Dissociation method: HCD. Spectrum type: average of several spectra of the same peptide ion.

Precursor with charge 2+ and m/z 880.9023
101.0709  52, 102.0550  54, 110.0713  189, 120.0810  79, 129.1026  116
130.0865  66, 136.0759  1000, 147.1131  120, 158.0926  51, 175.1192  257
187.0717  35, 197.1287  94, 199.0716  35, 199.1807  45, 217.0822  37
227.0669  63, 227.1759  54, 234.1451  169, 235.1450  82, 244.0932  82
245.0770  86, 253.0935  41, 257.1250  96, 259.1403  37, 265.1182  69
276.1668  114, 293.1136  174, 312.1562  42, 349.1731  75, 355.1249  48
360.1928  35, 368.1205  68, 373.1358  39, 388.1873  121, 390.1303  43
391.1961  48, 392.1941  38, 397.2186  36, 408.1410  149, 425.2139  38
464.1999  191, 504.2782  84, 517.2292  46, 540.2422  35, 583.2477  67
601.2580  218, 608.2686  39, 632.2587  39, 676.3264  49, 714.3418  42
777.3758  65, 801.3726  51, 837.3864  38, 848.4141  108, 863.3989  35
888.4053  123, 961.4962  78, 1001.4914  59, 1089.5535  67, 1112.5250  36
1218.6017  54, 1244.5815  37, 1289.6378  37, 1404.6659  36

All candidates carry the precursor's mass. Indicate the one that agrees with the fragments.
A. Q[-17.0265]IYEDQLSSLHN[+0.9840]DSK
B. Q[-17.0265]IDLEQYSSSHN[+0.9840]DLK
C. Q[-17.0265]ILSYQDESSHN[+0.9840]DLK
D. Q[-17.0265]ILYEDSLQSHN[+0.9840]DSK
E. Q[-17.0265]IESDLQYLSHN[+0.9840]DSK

A: Q[-17.0265]IYEDQLSSLHN[+0.9840]DSK. Series b and y, matched ions: 13 for A, 4 for B, 3 for C, 5 for D and 6 for E.

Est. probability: 0.99
Assigned peaks:
- 101.0709: Imm-Q
- 102.0550: Imm-E
- 110.0713: Imm-H
- 129.1026: y1-H2O+
- 130.0865: y1-NH3+
- 136.0759: Imm-Y
- 147.1131: y1+
- 197.1287: a2+
- 217.0822: internal ED-CO
- 227.0669: internal ED-H2O
- 234.1451: y2+
- 244.0932: internal DQ
- 245.0770: internal ED
- 253.0935: internal HN[+0.9840]
- 265.1182: internal YE-CO
- 293.1136: internal YE
- 349.1731: y3+
- 355.1249: internal EDQ-H2O
- 360.1928: a3+
- 368.1205: internal HN[+0.9840]D
- 373.1358: internal EDQ
- 388.1873: b3+
- 390.1303: internal YED-H2O
- 408.1410: internal YED
- 425.2139: internal SSLH
- 464.1999: y4+
- 517.2292: b4+
- 583.2477: y5-H2O+
- 601.2580: y5+
- 632.2587: b5+
- 714.3418: y6+
- 801.3726: y7+
- 888.4053: y8+
- 1001.4914: y9+
- 1112.5250: y10-NH3+
- 1244.5815: y11+